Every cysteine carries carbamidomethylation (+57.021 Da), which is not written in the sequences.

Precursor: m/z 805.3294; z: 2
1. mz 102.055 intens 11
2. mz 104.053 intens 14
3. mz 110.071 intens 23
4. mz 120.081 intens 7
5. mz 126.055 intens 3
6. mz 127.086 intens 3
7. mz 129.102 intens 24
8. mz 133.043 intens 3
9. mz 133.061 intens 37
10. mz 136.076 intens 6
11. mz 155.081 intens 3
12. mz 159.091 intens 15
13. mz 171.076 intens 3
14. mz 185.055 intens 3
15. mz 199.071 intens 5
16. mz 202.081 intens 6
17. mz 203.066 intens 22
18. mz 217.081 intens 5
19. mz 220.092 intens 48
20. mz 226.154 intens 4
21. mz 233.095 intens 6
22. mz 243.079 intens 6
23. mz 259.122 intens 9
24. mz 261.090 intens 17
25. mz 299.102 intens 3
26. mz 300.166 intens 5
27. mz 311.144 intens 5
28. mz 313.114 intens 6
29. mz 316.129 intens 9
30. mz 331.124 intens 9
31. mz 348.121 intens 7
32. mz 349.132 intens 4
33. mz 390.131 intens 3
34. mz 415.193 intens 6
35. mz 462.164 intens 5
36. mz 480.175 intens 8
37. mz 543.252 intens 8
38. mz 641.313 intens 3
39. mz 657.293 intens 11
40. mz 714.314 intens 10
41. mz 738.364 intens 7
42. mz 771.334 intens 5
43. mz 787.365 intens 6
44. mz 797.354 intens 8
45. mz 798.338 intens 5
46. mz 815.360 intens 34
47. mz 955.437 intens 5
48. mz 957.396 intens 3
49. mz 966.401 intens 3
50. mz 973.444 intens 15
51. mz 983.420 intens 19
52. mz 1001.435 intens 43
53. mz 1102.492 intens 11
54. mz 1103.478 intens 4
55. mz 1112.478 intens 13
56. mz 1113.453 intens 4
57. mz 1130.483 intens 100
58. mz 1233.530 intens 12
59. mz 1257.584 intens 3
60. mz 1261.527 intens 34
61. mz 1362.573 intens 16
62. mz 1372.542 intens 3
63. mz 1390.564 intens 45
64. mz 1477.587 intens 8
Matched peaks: {"y1 +N": 133.061, "y2 +S": 220.092, "y3 +E": 349.132, "y4 +M": 480.175, "b2 +[Acetyl]-TR": 300.166, "b3 +D": 415.193, "b4 +Q": 543.252, "b5 +N": 657.293, "b6 +G": 714.314, "b7 +T": 815.360, "b8 +W": 1001.435, "b9 +E": 1130.483, "b10 +M": 1261.527, "b11 +E": 1390.564, "b12 +S": 1477.587, "y2-H2O": 202.081, "y2-NH3": 203.066, "y3-H2O": 331.124, "y4-H2O": 462.164, "b7-H2O": 797.354, "b7-NH3": 798.338, "b9-H2O": 1112.478, "b9-NH3": 1113.453, "a7": 787.365, "a8": 973.444, "a9": 1102.492, "a10": 1233.530, "a11": 1362.573, "internal ES-H2O": 199.071, "internal ES": 217.081, "internal EM-CO": 233.095, "internal EM-H2O": 243.079, "internal EM": 261.090, "internal WE": 316.129, "internal MES": 348.121, "internal EME": 390.131, "Imm-E": 102.055, "Imm-M": 104.053, "Imm-W": 159.091}
Leading candidate: [Acetyl]-TRDQNGTWEMESN - secure
Molecular formula: C64H96N20O27S
Calculated mass: 1608.6474 Da
Matched intensity: 80%
Bonds covered: 11 of 12
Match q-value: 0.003
Source protein: Retinol-binding protein 2 (RBP2, P50120)
Position in protein: 2-14
Species: Homo sapiens
Order taken from the database: T1-R2

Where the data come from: The material is from Homo sapiens. Sample conditions: material: jejunum biopsy tissue; extract: peptides, guanidine HCl homogenate, acetonitrile precipitation, HLB solid phase extraction, reduced and alkylated. Undigested sample; no protease applied. MS/MS acquired on Q Exactive.